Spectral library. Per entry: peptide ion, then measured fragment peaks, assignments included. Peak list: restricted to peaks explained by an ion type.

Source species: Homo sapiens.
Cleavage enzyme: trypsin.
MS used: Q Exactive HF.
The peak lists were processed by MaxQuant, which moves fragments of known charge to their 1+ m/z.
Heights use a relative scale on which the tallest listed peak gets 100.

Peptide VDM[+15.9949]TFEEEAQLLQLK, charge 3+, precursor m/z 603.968
[120.081,100] "Imm-F"
[102.056,87] "Imm-E"
[501.340,77] "y4"
[614.425,76] "y5"
[147.113,54] "y1"
[742.484,52] "y6"
[129.103,46] "y1-H2O"
[260.197,42] "y2"
[130.086,31] "y1-NH3"
[813.519,30] "y7"
[388.255,25] "y3"
[371.229,23] "y3-NH3"
[355.234,23] "int. QLL"
[101.072,22] "Imm-Q"
[868.340,16] "b7"
Estimated confidence: very high, 99%